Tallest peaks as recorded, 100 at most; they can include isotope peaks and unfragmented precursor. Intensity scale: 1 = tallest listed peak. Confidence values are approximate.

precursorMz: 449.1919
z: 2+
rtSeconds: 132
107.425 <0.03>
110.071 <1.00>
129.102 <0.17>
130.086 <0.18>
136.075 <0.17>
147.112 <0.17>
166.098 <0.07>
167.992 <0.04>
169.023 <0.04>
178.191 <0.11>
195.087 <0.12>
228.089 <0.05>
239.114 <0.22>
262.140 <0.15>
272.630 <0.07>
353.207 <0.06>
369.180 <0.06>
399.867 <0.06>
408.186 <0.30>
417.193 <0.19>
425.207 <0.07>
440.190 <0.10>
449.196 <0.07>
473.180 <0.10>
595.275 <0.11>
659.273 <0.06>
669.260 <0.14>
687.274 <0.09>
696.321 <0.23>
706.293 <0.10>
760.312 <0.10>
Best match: HTSM(ox)YDK (firm)
PTMs: oxidation on M4 | Monoisotopic mass: 896.3698 Da | Matched intensity: 71% | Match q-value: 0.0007 | Stretches of unproven order: S3-M4
Interpreted peaks: 147.112 = y1, 262.140 = y2, 425.207 = y3, 659.273 = y5, 760.312 = y6, 239.114 = b2, 473.180 = b4, 129.102 = y1-H2O, 130.086 = y1-NH3, 595.275 = y5-CH4SO, 696.321 = y6-CH4SO, 228.089 = b4-H2O²⁺, 687.274 = b6-CH4SO, 417.193 = precursor-CH4SO²⁺, 440.190 = precursor-H2O²⁺, 110.071 = H immonium, 136.075 = Y immonium

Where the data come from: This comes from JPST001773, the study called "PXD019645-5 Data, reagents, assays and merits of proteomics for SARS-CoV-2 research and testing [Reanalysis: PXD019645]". Digestion of the proteins employed trypsin. Instrument of acquisition: Orbitrap Fusion Lumos.